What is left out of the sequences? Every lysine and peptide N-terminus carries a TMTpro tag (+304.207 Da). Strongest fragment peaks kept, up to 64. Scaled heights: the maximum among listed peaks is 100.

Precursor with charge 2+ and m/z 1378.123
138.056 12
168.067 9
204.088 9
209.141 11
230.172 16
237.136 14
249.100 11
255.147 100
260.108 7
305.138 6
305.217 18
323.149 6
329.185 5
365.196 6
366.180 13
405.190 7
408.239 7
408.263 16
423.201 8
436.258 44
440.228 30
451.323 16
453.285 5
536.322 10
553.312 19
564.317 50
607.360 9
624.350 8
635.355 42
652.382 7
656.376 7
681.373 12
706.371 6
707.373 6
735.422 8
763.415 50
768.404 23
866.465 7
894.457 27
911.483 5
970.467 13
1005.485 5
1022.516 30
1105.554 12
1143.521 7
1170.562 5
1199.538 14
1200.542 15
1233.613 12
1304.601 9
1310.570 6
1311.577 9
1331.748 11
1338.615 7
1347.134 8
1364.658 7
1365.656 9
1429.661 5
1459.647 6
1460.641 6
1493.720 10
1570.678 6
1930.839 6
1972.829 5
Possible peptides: {"MQAQMQM(ox)QMQGGDSDSGALGQHV": 0.70, "MQAQMQMQM(ox)QGGDSDSGALGQHV": 0.25}
Protein: Septin-2 (Septin2, P42208)
Position in protein: 339-361
Neutral mass: 2754.231 Da
Fragment annotation (top candidate): 255.15: y2, 763.42: b4, 564.32: b2, 436.26: b1, 635.36: b3, 440.23: y4, 1022.52: b6, 894.46: b5, 768.40: y8, 553.31: y5, 305.22: tag ion, 408.26: a1, 1200.54: y13 M+1, 237.14: y2-H2O, 1199.54: y13, 970.47: y10, 366.18: y3-NH3, 1233.61: b8-CH4SO, 1105.55: b7-CH4SO, 681.37: y7, 536.32: a2, 607.36: a3, 1365.66: b9-CH4SO M+1, 1311.58: y14-NH3 M+1, 624.35: y6, 735.42: a4, 423.20: y4-NH3, 260.11: int QM, 866.47: a5, 1364.66: b9-CH4SO, 323.15: int GQH, 365.20: y3-H2O, 1310.57: y14-NH3, 1005.49: b6-NH3, 329.19: int SGAL

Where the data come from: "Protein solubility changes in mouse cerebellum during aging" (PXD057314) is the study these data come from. Species sampled: Mus musculus. Conditions of this sample: run type: fraction series; material: cerebellum; fraction: 54. Digest: trypsin. Fragment spectra were generated by HCD and measured on Orbitrap Exploris 480.